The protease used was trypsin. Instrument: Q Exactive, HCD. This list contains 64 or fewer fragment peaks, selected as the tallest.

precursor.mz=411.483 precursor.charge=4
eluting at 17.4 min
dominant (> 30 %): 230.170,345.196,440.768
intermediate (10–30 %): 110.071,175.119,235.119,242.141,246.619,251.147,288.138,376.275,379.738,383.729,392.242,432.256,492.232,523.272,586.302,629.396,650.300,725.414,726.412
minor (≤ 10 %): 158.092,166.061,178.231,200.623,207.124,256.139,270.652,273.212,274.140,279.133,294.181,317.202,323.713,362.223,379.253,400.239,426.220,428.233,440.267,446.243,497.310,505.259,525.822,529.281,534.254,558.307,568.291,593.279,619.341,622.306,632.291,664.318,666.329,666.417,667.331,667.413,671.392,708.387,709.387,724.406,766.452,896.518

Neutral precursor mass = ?
The expression (m/z − 1.00728) × 4 evaluates to 1641.903 Da.

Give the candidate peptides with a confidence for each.
(+229.16)-DM(+15.99)TGLPHNRK(+229.16)
Confidence in the match: 99%
Alternative assignments: n/a

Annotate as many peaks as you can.
440.768 (y5^2), 345.196 (b1), 230.170 (tag ion), 392.242 (y4^2), 650.300 (b4), 586.302 (b4-64), 383.729 (y4-17^2), 492.232 (b2), 629.396 (y3-17), 432.256 (y5-17^2), 235.119 (internal-PH), 376.275 (y1), 110.071 (Imm-H), 525.822 (y7^2), 428.233 (b2-64), 323.713 (y3^2), 593.279 (b3), 529.281 (b3-64), 497.310 (y6^2), 207.124 (internal-PH-28), 294.181 (y5^3), 622.306 (a4), 632.291 (b4-18), 317.202 (a1), 505.259 (internal-PHNR), 766.452 (y4-17)

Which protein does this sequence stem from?
Arf-GAP domain and FG repeat-containing protein 1 (Agfg1, Q4KLH5), residues 19 to 28 (other genes whose proteins hold it: 1).